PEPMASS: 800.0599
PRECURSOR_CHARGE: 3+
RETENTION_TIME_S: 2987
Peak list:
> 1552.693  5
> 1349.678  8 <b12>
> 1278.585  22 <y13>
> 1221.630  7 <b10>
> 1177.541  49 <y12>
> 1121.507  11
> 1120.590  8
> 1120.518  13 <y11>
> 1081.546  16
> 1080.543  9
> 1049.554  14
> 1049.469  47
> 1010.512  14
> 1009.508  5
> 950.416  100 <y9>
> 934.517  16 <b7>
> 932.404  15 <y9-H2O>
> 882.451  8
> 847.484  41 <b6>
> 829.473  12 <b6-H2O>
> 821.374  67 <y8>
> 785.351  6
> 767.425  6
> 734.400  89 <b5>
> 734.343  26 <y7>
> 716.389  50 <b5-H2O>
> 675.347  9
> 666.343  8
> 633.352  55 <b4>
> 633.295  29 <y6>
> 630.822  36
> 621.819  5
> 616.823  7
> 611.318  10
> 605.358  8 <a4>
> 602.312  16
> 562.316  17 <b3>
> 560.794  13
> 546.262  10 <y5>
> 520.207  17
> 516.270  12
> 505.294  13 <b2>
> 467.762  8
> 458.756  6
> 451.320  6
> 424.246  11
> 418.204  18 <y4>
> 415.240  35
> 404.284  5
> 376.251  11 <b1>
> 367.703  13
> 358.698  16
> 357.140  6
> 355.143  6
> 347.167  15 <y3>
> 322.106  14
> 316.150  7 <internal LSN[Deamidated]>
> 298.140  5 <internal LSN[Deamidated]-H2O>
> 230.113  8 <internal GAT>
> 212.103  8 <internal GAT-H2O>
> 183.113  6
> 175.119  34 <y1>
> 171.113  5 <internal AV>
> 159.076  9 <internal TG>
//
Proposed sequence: [TMTpro]-AEGATLSN[Deamidated]ATGAVESTSQAGDR 99%
Chemical formula: C90[13C]7H161N27[15N]2O41
Error: -0.1 ppm
Share of listed intensity explained: 65%
Protein match: Protein kinase C and casein kinase substrate in neurons protein 1 (Pacsin1, Q61644)
Species: Mus musculus
Neutral mass: 2397.158 Da

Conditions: Derived from Mus musculus. The sample: extract: streptavidin-enriched biotinylated proteins; fraction: fraction 1. Protease for the digest: trypsin. Dissociation method: HCD.